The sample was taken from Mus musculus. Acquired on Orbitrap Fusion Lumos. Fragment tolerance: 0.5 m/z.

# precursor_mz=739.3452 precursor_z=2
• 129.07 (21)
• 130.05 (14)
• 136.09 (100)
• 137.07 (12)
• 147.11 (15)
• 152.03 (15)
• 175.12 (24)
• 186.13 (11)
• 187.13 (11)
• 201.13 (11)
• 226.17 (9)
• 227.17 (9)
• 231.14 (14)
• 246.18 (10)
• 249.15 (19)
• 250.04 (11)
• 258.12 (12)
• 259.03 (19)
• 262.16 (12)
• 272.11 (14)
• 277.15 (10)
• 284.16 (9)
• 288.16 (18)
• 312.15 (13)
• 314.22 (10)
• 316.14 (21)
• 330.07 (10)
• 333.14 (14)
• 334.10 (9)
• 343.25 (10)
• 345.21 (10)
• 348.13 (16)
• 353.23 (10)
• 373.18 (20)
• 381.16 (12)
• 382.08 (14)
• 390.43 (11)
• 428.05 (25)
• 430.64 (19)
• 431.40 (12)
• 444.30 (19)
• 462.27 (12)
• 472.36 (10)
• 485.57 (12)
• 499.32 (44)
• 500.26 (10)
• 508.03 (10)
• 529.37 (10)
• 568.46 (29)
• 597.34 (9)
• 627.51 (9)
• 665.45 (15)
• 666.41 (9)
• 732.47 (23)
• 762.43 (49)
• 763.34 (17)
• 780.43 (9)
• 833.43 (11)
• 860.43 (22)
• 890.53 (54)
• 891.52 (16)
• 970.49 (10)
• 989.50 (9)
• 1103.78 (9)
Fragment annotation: y1 (175.12) | y2 (246.18) | y3 (345.21) | y5 (499.32) | y8 (860.43) | b2 (277.15) | y6-H3PO4 (568.46) | y7-H3PO4 (665.45) | y8-H3PO4 (762.43) | y9-H3PO4 (833.43) | y10-H3PO4 (890.53) | y10-H2O (970.49) | y11-H3PO4 (989.50) | b2-H2O (259.03) | b3-H2O (316.14) | b4-H2O (373.18) | b5-H2O (472.36) | b6-H2O (529.37) | a2 (249.15) | a5 (462.27) | y5 isotope (500.26) | y10-H3PO4 isotope (891.52)
Putative IDs:
1. EFGGVGAPPS(ph)PGVAR | 99%
Molecular formula: C62H97N18O22P | Monoisotopic mass: 1476.6762 Da | Precursor error: -0.3 ppm | Organism: Mus musculus | Neutral mass: 1476.676 Da | Stretches of unproven order: E1-F2, G3-A7, P8-S10, P11-G12